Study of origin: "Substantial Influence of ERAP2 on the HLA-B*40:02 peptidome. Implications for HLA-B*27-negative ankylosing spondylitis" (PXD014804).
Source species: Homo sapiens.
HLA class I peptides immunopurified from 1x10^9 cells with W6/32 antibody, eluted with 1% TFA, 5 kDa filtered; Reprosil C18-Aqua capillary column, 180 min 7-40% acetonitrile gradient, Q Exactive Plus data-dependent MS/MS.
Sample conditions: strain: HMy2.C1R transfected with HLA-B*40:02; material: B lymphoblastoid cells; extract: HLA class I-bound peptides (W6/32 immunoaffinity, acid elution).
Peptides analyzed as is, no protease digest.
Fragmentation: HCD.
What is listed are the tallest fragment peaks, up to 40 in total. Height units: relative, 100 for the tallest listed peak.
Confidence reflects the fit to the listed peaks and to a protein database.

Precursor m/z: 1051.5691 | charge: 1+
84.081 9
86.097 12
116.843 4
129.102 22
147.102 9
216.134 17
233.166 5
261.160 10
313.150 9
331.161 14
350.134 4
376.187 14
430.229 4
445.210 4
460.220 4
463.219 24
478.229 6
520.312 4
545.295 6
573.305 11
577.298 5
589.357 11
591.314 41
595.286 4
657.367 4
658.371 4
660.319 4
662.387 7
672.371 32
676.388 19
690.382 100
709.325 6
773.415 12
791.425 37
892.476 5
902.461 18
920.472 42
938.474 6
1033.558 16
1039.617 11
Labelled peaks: y5 589.357 | y6 +S 676.388 | y8 +FD 938.474 | b2 +IF 261.160 | b3 +D 376.187 | b4 +S 463.219 | b5 +K 591.314 | b6 +V 690.382 | b7 +T 791.425 | b8 +E 920.472 | y6-H2O 658.371 | b4-H2O 445.210 | b5-H2O 573.305 | b6-H2O 672.371 | b7-H2O 773.415 | b8-H2O 902.461 | a2 233.166 | a6 662.387 | a8 892.476 | parent-H2O 1033.558 | SK internal 216.134 | DSK-H2O internal 313.150 | DSK internal 331.161 | FDS internal 350.134 | DSKV internal 430.229 | FDSK internal 478.229 | Imm-K-NH3 84.081 | Imm-L/I 86.097
Top hit: IFDSKVTEI
ID confidence: confident, 99%
Modified residues: none
Monoisotopic mass: 1050.5597 Da
Mass error: +2.0 ppm
Share of listed intensity explained: 85%
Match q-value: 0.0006
From protein: Protein ECT2 (ECT2, Q9H8V3)
Position in protein: 21-29
Protein's organism: Homo sapiens
Neutral mass: 1050.562 Da